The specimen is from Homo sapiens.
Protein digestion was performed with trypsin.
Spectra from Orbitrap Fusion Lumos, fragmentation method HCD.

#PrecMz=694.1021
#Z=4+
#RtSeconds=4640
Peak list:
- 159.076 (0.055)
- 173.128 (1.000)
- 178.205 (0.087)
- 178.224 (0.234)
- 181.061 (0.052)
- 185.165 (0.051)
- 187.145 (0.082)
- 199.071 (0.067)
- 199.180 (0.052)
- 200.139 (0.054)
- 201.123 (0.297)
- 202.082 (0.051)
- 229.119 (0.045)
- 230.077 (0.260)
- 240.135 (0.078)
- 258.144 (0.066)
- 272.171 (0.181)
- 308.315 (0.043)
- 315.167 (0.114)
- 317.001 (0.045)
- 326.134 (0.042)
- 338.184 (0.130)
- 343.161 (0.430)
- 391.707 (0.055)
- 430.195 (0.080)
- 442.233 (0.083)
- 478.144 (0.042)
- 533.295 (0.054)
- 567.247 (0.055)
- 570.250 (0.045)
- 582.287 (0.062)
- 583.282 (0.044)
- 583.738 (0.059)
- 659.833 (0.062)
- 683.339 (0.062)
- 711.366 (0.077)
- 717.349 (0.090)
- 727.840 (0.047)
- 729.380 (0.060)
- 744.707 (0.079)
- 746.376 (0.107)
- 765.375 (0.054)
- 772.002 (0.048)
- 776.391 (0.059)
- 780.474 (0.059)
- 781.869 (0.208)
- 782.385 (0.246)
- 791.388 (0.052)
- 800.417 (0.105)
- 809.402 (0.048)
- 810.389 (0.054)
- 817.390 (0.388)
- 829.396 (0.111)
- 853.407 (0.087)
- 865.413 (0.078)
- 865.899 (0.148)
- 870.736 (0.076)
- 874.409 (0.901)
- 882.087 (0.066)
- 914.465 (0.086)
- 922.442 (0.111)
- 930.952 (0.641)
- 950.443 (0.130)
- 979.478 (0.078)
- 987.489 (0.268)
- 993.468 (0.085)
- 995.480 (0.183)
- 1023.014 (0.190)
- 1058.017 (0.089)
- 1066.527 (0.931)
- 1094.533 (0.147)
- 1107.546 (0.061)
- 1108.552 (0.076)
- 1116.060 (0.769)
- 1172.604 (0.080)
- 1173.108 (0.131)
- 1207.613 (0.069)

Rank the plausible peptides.
TVNDIVSALLNAEDEK[GG]REEEKEK - 90%; or TVNDIVSALLNAEDEKREEEK[GG]EK - 5%
The fragments leave the site open.

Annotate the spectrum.
* 533.295 = y4
* 791.388 = y6
* 659.833 = y9++
* 717.349 = y10++
* 781.869 = y11++
* 817.390 = y12++
* 874.409 = y13++
* 583.282 = y13+++
* 930.952 = y14++
* 987.489 = y15++
* 1023.014 = y16++
* 1066.527 = y17++
* 1116.060 = y18++
* 1172.604 = y19++
* 201.123 = b2
* 315.167 = b3
* 430.195 = b4
* 729.380 = b7
* 800.417 = b8
* 258.144 = y2-H2O
* 865.413 = y13-H2O++
* 865.899 = y13-NH3++
* 922.442 = y14-NH3++
* 1058.017 = y17-NH3++
* 1107.546 = y18-NH3++
* 173.128 = a2
* 159.076 = SA internal
* 202.082 = ND-CO internal
* 229.119 = DI internal
* 230.077 = ND internal
* 343.161 = NDI internal
* 442.233 = VNDI internal
* 1173.108 = y19++ 13C

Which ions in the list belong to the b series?
b2, b3, b4, b7 and b8.